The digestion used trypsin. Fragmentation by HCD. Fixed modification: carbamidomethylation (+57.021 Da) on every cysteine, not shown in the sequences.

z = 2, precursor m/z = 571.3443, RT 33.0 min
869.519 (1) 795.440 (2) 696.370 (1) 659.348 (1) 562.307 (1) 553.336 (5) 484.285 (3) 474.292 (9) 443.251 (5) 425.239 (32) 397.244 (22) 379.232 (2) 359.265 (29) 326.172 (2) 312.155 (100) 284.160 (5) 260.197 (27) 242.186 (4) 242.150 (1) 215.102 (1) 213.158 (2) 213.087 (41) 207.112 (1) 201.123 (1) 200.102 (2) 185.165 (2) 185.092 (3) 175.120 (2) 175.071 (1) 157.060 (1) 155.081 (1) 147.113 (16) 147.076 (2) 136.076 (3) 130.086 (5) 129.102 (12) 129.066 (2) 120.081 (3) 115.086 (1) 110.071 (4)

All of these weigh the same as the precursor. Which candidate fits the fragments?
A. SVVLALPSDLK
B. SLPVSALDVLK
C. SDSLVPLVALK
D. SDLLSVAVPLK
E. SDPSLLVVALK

B
Tally of matched b and y ions: 2 for A, 6 for B, 2 for C, 2 for D and 2 for E.

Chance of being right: 99%
Identified fragments: {"y1-H2O": 129.10, "y1-NH3": 130.09, "y1": 147.11, "b2": 201.12, "y2-H2O": 242.19, "y2": 260.20, "internal PVS": 284.16, "y3": 359.27, "b4-H2O": 379.23, "b4": 397.24, "y4": 474.29}